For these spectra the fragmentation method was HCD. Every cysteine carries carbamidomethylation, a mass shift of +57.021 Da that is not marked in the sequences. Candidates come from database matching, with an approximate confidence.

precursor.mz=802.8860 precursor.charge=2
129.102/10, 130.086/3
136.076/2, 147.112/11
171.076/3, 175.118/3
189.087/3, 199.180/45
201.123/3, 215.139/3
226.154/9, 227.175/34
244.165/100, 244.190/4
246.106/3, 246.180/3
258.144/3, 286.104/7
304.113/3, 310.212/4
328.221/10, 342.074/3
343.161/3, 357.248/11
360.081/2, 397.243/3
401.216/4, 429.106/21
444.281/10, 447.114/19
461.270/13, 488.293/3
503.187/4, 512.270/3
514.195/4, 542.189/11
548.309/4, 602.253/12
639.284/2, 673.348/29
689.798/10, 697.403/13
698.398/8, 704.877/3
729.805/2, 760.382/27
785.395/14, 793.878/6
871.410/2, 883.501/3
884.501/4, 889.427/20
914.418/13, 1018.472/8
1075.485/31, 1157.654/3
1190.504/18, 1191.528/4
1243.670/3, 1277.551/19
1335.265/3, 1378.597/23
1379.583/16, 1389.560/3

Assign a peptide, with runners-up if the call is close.
LLTSDGEESPDSQVK
Assignment confidence: firm

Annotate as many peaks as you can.
147.112: y1
246.180: y2
461.270: y4
673.348: y6
760.382: y7
889.427: y8
1018.472: y9
1075.485: y10
1190.504: y11
1277.551: y12
639.284: y12 2+
1378.597: y13
689.798: y13 2+
227.175: b2
328.221: b3
129.102: y1-H2O
130.086: y1-NH3
871.410: y8-H2O
310.212: b3-H2O
397.243: b4-H2O
512.270: b5-H2O
914.418: b9-H2O
199.180: a2
793.878: parent-H2O 2+
171.076: int(TS-H2O)
189.087: int(TS)
215.139: int(LT)
286.104: int(TSD-H2O)
304.113: int(TSD)

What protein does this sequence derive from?
Nucleolar pre-ribosomal-associated protein 1 (URB1, O60287), residues 1489 to 1503.

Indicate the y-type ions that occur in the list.
y1, y2, y4, y6, y7, y8, y9, y10, y11, y12 and y13.

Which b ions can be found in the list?
b2 and b3.

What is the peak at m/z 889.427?
At m/z 889.427: y8, corresponding to the last 8 residues (ESPDSQVK), charge 1+.